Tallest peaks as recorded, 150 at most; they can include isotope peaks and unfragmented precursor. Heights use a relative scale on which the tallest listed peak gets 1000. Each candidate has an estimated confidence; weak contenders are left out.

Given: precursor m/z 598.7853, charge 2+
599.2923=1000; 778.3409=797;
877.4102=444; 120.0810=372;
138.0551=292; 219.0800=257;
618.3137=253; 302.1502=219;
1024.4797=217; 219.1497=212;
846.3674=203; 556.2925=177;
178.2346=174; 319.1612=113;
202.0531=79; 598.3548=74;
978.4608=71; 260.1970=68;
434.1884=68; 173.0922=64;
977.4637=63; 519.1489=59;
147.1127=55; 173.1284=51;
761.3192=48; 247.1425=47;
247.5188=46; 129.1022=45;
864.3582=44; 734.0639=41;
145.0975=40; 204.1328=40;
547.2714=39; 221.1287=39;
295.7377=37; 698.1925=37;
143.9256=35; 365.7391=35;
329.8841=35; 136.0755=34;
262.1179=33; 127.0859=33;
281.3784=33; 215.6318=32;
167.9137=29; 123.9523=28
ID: ATFVC[Carbamidomethyl]GGEDLK
Estimated confidence: 0.99
Close rivals: nothing close
Mods: carbamidomethylation on C5
Mass error: +1.4 ppm
Bonds covered: 6 of 10
Order taken from the database: A1-T2, G6-D9
Matched peaks:
120.08	imm F
129.10	y1-H2O
145.10	a2
147.11	y1
173.09	b2
219.15	int FV-CO
247.14	int FV
260.20	y2
302.15	b3-H2O
618.31	y6
761.32	y7-NH3
778.34	y7
877.41	y8
1024.48	y9

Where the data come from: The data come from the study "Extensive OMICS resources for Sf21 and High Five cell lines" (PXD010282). Species listed for the study: Spodoptera frugiperda and Trichoplusia ni. Sample details: strain: High Five; material: cells; extract: tryptic peptides, high pH reversed-phase prefractionated; method: MaxQuant Andromeda peak list, HCD FTMS. Digestion of the proteins employed trypsin. Peaks come from MaxQuant's processed lists, in which most multiply charged fragments are given as 1+.